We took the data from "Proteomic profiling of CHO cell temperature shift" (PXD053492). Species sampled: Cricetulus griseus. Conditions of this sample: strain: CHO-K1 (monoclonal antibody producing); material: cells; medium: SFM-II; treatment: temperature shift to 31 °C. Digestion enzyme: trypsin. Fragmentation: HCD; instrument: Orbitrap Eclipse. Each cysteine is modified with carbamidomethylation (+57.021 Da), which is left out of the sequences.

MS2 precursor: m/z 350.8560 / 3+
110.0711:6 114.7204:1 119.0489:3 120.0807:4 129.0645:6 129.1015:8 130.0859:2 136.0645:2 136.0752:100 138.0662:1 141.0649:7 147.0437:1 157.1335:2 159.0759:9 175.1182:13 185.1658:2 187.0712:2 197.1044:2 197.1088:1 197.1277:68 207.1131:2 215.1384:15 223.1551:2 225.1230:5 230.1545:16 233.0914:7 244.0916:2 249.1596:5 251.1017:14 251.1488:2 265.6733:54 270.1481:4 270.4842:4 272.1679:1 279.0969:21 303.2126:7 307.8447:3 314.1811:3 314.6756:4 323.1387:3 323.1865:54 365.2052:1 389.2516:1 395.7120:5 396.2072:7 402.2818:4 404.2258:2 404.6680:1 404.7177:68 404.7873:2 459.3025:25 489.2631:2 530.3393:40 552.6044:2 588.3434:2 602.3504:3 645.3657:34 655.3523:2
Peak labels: 129.0645: int AG, 136.0752: Y immonium, 159.0759: int DA-CO, 175.1182: y1, 187.0712: int DA, 215.1384: a2, 225.1230: b2-H2O, 230.1545: y4++, 244.0916: int DAG, 251.1017: int YD-CO, 265.6733: y5++, 270.1481: y7+++, 270.4842: y7+++ M+1, 279.0969: int YD, 303.2126: y2, 307.8447: y8+++, 314.1811: y6-H2O++, 314.6756: y6-NH3++, 323.1865: y6++, 395.7120: y7-H2O++, 396.2072: y7-NH3++, 402.2818: y3, 404.7177: y7++, 459.3025: y4, 530.3393: y5, 645.3657: y6
Proposed sequence: ELYDAGVKR - confident
Modifications: none
Elemental formula: C46H75N13O15
Calculated monoisotopic mass: 1049.5506 Da
Mass error: -4.2 ppm
Share of listed intensity explained: 78%
Backbone bonds with an ion: 8 of 8
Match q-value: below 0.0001